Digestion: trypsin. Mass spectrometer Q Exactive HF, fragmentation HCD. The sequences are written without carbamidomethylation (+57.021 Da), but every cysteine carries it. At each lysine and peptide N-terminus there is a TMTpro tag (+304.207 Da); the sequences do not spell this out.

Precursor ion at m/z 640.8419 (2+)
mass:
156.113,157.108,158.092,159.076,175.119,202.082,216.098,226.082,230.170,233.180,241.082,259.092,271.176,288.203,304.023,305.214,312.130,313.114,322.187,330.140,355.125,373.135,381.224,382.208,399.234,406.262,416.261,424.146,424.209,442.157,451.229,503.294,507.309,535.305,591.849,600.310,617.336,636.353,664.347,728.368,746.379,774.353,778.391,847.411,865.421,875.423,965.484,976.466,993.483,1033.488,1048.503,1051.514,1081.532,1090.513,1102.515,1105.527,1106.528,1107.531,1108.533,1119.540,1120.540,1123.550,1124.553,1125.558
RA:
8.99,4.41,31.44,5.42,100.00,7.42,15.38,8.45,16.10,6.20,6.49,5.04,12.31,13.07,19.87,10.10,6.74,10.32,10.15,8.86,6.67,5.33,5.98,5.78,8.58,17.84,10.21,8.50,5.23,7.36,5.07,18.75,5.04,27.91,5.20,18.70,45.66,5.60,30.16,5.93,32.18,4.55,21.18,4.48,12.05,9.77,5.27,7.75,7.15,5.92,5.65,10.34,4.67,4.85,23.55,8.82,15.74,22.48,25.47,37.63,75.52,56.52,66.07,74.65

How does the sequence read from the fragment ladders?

The precursor m/z of 640.8419 at charge 2+ translates to a neutral mass of 1279.669 Da.

y series (read from the C-terminus; start 19.018, water plus a proton):
y1 175.119: +156.101 = R
y2 288.203: +113.084 = L/I
y3 416.261: +128.058 = Q
y4 503.294: +87.033 = S
y5 617.336: +114.042 = N
y6 746.379: +129.043 = E
y7 875.423: +129.044 = E
The gap from the last y ion to the whole peptide (MH+) is 405.25, which corresponds to T with the terminal +304.21

b ions: N-terminus first, starting mass one proton (1.007):
b1 406.262: +405.255 = T with the terminal +304.21
b2 535.305: +129.043 = E
b3 664.347: +129.042 = E
b4 778.391: +114.044 = N
b5 865.421: +87.030 = S
b6 993.483: +128.062 = Q
Beyond the last b ion, up to the whole peptide (MH+, less water): 269.18 = possibly L/I + R (order not shown)

The matched peptide is TEENSQLR, calculated mass 1279.669 Da. Telling L from I takes more than these masses.

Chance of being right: 99%
Identified fragments: {"y1": 175.119, "y2": 288.203, "y3": 416.261, "y4": 503.294, "y5": 617.336, "y6": 746.379, "y7": 875.423, "b1": 406.262, "b2": 535.305, "b3": 664.347, "b4": 778.391, "b5": 865.421, "b6": 993.483, "y1-H2O": 157.108, "y1-NH3": 158.092, "y2-NH3": 271.176, "y3-NH3": 399.234, "y5-NH3": 600.310, "y6-H2O": 728.368, "b5-H2O": 847.411, "a2": 507.309, "a3": 636.353, "a6": 965.484, "internal NS": 202.082, "internal SQ": 216.098, "internal EE-H2O": 241.082, "internal EE": 259.092, "internal NSQ-H2O": 312.130, "internal NSQ": 330.140, "internal EEN-H2O": 355.125, "internal EEN": 373.135, "cleaved tag": 305.214}